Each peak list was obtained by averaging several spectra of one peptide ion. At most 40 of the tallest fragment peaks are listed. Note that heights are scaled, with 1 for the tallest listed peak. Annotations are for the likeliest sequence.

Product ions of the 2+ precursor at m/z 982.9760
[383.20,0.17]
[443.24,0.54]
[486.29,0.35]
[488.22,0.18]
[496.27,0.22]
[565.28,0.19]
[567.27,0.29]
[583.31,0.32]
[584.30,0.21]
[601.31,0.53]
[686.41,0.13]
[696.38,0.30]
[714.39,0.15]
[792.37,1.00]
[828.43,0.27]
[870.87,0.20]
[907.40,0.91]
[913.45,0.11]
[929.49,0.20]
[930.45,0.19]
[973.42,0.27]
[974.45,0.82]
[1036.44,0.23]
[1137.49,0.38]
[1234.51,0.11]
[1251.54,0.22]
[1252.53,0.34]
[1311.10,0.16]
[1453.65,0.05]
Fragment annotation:
  567.27 y4+
  792.37 y6+ +PQ
  907.40 y7+ +D
  1036.44 y8+ +E
  1137.49 y9+ +T
  1251.54 y10+ +N
  443.24 b4+
  601.31 b6+ +AS
  714.39 b7+ +L
  828.43 b8+ +N
  929.49 b9+ +T
  1234.51 y10-NH3+
  496.27 b5-H2O+
  583.31 b6-H2O+
  696.38 b7-H2O+
  686.41 a7+
  974.45 precursor-NH3++
  1252.53 y10+ iso1
Peptide call: ISIEASLNTEDPQYQEK
Est. probability: 99%
Mods: none
Elemental formula: C84H133N21O33
Share of listed intensity explained: 77%

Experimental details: The biological source of the sample is Zea mays. How were the ions fragmented? By CID.